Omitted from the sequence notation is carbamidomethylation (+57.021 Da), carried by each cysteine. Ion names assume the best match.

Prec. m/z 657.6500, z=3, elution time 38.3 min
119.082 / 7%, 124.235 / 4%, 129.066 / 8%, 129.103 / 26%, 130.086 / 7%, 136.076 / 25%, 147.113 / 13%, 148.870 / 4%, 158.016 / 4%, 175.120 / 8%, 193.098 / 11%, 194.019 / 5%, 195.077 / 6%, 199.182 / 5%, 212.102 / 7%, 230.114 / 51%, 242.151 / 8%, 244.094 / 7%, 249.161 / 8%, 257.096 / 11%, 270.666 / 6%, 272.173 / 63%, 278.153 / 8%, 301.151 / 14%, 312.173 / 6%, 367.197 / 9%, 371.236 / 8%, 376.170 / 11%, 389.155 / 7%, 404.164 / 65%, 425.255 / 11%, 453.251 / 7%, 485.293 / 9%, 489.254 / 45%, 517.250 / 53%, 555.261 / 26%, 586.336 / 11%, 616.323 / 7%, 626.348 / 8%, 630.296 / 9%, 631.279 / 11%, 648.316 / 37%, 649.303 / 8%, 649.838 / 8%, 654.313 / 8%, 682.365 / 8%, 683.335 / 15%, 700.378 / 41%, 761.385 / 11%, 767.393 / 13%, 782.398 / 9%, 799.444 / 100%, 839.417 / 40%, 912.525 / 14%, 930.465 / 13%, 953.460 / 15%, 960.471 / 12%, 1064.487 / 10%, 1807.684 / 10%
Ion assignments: y1 +K (147.113) | y2 +M (278.153) | y4 +NY (555.261) | y7 +GVQ (839.417) | y8 +N (953.460) | b2 +TQ (230.114) | b3 +A (301.151) | b7 (761.385) | y1-H2O (129.103) | y1-NH3 (130.086) | y9-NH3 (1064.487) | b2-H2O (212.102) | b6-H2O (630.296) | b6-NH3 (631.279) | imm Y (136.076)
Assignment: TQAPSYLQ[Deamidated]QNGVQNYMK (0.60); TQAPSYLQQ[Deamidated]NGVQNYMK (0.25); TQAPSYLQQNGVQNYMK with an M+1 precursor (0.10)
Organism: Homo sapiens
Precursor neutral mass: 1969.928 Da

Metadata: Species of origin: Homo sapiens. Enzymatic digestion was performed using trypsin. Fragmentation: HCD.